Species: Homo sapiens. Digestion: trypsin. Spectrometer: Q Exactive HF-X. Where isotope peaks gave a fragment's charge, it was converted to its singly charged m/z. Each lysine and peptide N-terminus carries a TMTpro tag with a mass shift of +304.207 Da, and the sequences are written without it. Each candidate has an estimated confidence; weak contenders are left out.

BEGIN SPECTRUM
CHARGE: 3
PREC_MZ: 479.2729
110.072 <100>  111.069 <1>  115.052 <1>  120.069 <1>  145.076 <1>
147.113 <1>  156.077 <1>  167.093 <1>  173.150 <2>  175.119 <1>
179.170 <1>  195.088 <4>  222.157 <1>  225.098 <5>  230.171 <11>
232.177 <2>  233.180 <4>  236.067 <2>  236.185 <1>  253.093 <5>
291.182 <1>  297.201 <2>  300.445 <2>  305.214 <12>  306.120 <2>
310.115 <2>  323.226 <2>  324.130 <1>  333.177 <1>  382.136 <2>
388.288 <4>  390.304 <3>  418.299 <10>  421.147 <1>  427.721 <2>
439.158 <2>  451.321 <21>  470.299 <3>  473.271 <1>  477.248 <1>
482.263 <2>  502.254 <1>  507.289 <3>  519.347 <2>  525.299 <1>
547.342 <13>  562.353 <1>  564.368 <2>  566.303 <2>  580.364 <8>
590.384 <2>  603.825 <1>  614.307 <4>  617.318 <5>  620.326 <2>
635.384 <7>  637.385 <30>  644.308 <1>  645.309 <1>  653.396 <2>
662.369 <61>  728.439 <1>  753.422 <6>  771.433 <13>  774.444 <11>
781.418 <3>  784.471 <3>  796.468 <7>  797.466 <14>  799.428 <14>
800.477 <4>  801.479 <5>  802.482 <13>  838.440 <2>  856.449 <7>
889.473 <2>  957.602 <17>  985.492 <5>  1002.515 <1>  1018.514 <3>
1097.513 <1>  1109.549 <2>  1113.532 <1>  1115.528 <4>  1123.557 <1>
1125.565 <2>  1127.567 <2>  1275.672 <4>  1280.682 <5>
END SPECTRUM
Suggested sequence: LEDHGEK [confident]
Theoretical neutral mass: 1434.7964 Da
Precursor error: +0.3 ppm
Share of listed intensity explained: 66%
Bond coverage: 6 of 6
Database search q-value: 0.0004
Protein match: Ecto-ADP-ribosyltransferase 3 (ART3, Q13508)
Location: 299-305
Taxon: Homo sapiens
Stretches of unproven order: none
Ion assignments: immonium H 110.072, int(HG-CO) 167.093, int(HG) 195.088, int(DH-CO) 225.098, int(DH) 253.093, intact tag 305.214, int(HGE-H2O) 306.120, int(DHG) 310.115, int(HGE) 324.130, int(EDH) 382.136, a1 390.304, b1 418.299, int(EDHG) 439.158, y1 451.321, precursor-H2O^3 473.271, a2 519.347, b2 547.342, y2-H2O 562.353, y2 580.364, y3 637.385, b3 662.369, a4 771.433, y4 774.444, b4-H2O 781.418, b4 799.428, b5-H2O 838.440, b5 856.449, y5 889.473, b6 985.492, y6 1018.514